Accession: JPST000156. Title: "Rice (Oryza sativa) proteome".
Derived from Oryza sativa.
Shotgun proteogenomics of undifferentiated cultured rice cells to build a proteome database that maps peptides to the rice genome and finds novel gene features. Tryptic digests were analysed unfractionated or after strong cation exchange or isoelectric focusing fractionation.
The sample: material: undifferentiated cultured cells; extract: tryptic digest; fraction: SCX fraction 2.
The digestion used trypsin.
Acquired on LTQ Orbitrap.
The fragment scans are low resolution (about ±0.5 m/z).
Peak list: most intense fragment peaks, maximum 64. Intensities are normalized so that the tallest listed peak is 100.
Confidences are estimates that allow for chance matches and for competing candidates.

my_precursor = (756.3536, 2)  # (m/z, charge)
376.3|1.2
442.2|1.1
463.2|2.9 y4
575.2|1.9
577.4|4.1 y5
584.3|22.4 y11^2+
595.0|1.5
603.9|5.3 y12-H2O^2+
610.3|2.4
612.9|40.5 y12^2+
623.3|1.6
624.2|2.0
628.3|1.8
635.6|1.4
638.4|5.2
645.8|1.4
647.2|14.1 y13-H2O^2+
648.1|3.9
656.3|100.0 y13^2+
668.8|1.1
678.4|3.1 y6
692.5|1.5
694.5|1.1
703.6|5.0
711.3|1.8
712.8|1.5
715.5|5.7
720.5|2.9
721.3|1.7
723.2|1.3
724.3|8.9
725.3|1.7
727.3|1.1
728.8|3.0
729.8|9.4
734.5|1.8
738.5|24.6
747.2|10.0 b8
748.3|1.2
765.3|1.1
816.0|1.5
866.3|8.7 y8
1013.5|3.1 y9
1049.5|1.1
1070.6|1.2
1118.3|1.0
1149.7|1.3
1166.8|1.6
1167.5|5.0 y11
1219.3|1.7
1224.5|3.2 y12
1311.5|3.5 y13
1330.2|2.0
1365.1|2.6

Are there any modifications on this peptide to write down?
Yes: oxidation on M7.

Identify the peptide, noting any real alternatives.
SISGPGM(ox)TSTNSTQK, confident

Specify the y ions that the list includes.
y4, y5, y6, y8, y9, y11, y12 and y13.

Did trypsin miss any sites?
No, none.

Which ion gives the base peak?
m/z 656.3 is y13^2+: the last 13 residues (SGPGMTSTNSTQK), charge 2+.